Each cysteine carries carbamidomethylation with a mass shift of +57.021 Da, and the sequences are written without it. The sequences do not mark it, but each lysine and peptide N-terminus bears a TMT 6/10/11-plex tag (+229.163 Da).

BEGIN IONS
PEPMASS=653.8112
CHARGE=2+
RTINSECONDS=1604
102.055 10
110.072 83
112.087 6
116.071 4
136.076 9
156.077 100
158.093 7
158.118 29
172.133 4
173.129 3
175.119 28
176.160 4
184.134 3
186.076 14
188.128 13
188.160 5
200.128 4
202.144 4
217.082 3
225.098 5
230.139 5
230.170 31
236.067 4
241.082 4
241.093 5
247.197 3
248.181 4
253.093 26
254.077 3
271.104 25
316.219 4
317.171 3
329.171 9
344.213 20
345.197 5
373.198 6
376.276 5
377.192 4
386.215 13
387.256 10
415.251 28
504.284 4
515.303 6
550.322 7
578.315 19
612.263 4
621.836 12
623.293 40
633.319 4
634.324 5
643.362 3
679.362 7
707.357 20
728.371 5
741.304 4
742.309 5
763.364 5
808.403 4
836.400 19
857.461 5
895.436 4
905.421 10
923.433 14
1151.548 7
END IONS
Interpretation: NAYEESLDH (99%)
Modified residues: only the fixed ones
Molecular formula: C53[13C]4H84N13[15N]O21
Monoisotopic mass: 1305.6040 Da
Precursor error: +2.9 ppm
Bond coverage: 8 of 8
Observed mass: 1305.608 Da
Cleavage: one end was not made by the enzyme
Order taken from the database: none
Annotated peaks:
| m/z | ion |
|---|---|
| 102.055 | immonium E |
| 110.072 | immonium H |
| 136.076 | immonium Y |
| 156.077 | y(1) |
| 217.082 | int ES |
| 230.170 | intact tag |
| 253.093 | y(2)-H2O |
| 271.104 | y(2) |
| 316.219 | a(1) |
| 344.213 | b(1) |
| 387.256 | a(2) |
| 415.251 | b(2) |
| 550.322 | a(3) |
| 578.315 | b(3) |
| 679.362 | a(4) |
| 707.357 | b(4) |
| 808.403 | a(5) |
| 836.400 | b(5) |
| 895.436 | a(6) |
| 905.421 | b(6)-H2O |
| 923.433 | b(6) |
| 1151.548 | b(8) |

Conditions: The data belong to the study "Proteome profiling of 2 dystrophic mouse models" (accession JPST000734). The sample was taken from Mus musculus. Sample details: strain: C57BL/6 background; material: tibialis anterior muscle; health: mixed: healthy and Duchenne muscular dystrophy models; time: 80 weeks of age; multiplexed genotypes: wild type, mdx, mdx52 (3 mice each); fraction: IEF fraction 20. enzyme=trypsin. Mass spectrometer: Q Exactive. Fragmentation method: HCD.